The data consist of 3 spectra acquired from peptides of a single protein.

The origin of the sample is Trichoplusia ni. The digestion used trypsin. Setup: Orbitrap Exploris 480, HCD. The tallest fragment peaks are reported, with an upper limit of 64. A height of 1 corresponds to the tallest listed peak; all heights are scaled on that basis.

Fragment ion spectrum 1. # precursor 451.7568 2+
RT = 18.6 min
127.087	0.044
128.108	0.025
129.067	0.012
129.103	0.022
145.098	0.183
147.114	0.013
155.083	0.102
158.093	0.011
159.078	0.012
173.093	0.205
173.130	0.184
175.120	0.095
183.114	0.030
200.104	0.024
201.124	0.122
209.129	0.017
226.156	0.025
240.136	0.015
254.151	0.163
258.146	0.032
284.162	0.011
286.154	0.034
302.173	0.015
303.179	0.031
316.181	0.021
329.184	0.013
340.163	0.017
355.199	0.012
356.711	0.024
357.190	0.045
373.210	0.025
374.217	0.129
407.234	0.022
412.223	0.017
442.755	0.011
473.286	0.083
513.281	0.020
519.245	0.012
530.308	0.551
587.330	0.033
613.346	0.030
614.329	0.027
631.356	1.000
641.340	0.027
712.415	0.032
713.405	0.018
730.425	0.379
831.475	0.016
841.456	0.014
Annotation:
175.12  y1+ +R
303.18  y2+ +Q
374.22  y3+ +A
473.29  y4+ +V
530.31  y5+ +G
631.36  y6+ +T
316.18  y6++
730.43  y7+ +V
831.48  y8+ +T
173.09  b2+ +AT
373.21  b4+ +VT
158.09  y1-NH3+
286.15  y2-NH3+
357.19  y3-NH3+
513.28  y5-NH3+
613.35  y6-H2O+
614.33  y6-NH3+
712.42  y7-H2O+
713.41  y7-NH3+
356.71  y7-H2O++
407.23  y8-H2O++
155.08  b2-H2O+
254.15  b3-H2O+
355.20  b4-H2O+
412.22  b5-H2O+
145.10  a2+
442.76  p-H2O++
159.08  internal-TG
173.13  internal-TV-CO
183.11  internal-TV-H2O
200.10  internal-AQ
201.12  internal-TV
240.14  internal-VTG-H2O
258.15  internal-VTG
284.16  internal-TVT-H2O
302.17  internal-TVT
329.18  internal-TGVA
Ranking:
* ATVTGVAQR - 99%

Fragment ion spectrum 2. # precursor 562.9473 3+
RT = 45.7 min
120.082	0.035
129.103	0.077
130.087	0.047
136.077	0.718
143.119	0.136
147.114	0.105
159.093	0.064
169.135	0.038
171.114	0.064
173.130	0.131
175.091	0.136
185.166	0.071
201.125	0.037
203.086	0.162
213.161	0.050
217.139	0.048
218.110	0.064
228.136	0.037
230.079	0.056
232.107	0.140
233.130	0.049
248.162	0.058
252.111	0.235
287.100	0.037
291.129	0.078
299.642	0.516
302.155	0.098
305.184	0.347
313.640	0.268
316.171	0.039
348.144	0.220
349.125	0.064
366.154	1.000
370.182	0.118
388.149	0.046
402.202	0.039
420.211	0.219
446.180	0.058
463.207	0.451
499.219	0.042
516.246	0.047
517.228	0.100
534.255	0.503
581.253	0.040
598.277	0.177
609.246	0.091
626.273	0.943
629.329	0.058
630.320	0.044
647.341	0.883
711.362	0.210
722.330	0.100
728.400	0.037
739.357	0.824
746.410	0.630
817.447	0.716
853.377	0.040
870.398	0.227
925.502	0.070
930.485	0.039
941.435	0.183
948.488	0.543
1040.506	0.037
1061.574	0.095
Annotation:
147.11  y1+ +K
248.16  y2+ +T
305.18  y3+ +G
420.21  y4+ +D
534.26  y5+ +N
647.34  y6+ +L
746.41  y7+ +V
817.45  y8+ +A
948.49  y9+ +M
1061.57  y10+ +I
252.11  b2+ +HN
366.15  b3+ +N
463.21  b4+ +P
232.11  b4++
626.27  b5+ +Y
313.64  b5++
739.36  b6+ +I
370.18  b6++
870.40  b7+ +M
941.44  b8+ +A
1040.51  b9+ +V
129.10  y1-H2O+
130.09  y1-NH3+
402.20  y4-H2O+
516.25  y5-H2O+
517.23  y5-NH3+
629.33  y6-H2O+
630.32  y6-NH3+
728.40  y7-H2O+
930.49  y9-H2O+
348.14  b3-H2O+
349.13  b3-NH3+
446.18  b4-NH3+
609.25  b5-NH3+
722.33  b6-NH3+
853.38  b7-NH3+
598.28  a5+
711.36  a6+
143.12  internal-AV-CO
171.11  internal-AV
175.09  internal-MA-CO
185.17  internal-VL-CO
203.09  internal-MA
213.16  internal-VL
228.14  internal-LN
230.08  internal-ND
287.10  internal-NDG
302.16  internal-MAV
316.17  internal-IMA
388.15  internal-NDGT
136.08  imm(Y)
Ranking:
* HNNPYIMAVLNDGTK - 99%

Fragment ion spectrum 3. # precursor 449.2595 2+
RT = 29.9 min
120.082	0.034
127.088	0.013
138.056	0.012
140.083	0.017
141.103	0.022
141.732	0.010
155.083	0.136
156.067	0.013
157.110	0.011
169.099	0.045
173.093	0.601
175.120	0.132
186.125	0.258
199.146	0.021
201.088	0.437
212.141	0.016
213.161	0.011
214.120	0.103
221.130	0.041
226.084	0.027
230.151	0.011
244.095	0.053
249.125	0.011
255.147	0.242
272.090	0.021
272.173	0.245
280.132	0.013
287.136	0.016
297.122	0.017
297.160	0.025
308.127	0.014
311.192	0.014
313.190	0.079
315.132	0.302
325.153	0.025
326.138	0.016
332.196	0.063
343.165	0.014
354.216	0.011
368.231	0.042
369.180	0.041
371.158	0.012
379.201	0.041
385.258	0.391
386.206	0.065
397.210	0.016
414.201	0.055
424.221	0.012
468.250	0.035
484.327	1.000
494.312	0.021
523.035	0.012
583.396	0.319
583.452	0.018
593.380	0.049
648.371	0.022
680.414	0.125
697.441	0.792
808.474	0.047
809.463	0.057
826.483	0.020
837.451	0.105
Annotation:
175.12  y1+ +R
272.17  y2+ +P
385.26  y3+ +L
484.33  y4+ +V
583.40  y5+ +V
697.44  y6+ +N
826.48  y7+ +E
201.09  b2+ +AE
315.13  b3+ +N
414.20  b4+ +V
157.11  y1-H2O+
255.15  y2-NH3+
368.23  y3-NH3+
680.41  y6-NH3+
808.47  y7-H2O+
809.46  y7-NH3+
297.12  b3-H2O+
173.09  a2+
287.14  a3+
386.21  a4+
186.13  internal-NV-CO
199.15  internal-VV
213.16  internal-VL
214.12  internal-NV
226.08  internal-EN-H2O
244.10  internal-EN
313.19  internal-NVV
325.15  internal-ENV-H2O
343.17  internal-ENV
Ranking:
* AENVVLPR - 99%

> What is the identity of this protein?
Protein ERGIC-53 (LOC113500159, A0A7E5W8Y5).

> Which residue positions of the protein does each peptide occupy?
HNNPYIMAVLNDGTK (145-159), AENVVLPR (218-225), ATVTGVAQR (440-448).

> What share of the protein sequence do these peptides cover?
The covered part amounts to 32 of 502 residues (6%).